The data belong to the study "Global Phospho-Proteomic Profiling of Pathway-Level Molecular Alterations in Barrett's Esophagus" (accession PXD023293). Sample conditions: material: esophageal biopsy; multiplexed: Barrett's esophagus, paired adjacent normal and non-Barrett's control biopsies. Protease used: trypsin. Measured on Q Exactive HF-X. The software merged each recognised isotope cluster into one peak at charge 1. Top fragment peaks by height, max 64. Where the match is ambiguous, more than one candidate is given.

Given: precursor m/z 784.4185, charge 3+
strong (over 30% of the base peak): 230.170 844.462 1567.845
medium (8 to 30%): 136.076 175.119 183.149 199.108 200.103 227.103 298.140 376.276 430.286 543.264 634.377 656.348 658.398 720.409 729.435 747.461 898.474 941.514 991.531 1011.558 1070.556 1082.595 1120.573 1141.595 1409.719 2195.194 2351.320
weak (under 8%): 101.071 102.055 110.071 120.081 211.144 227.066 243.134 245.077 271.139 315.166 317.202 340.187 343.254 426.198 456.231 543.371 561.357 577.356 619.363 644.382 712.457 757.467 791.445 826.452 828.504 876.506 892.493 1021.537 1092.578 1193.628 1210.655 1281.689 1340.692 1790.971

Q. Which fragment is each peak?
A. [(844.46, "b6"), (230.17, "whole tag"), (227.10, "int(PE)"), (898.47, "y8"), (658.40, "b4"), (1011.56, "y9"), (1070.56, "b8"), (656.35, "y6"), (1082.60, "y10"), (543.26, "y5"), (430.29, "b2"), (298.14, "int(PEA)"), (1141.60, "b9"), (175.12, "y1"), (199.11, "int(PE-CO)"), (941.51, "b7"), (729.44, "b5"), (200.10, "int(AQ)"), (543.37, "b3"), (102.06, "imm. E"), (1340.69, "b11"), (110.07, "imm. H"), (426.20, "int(PEAQ)"), (456.23, "y4"), (101.07, "imm. Q"), (1210.66, "y11"), (1281.69, "y12"), (243.13, "int(LE)"), (317.20, "b1"), (826.45, "b6-H2O"), (271.14, "int(AQA)"), (1193.63, "y11-NH3"), (1790.97, "b15-H2O")]

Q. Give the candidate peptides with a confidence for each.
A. (+229.16)-SILDADPEAQALLEISGHSR, confident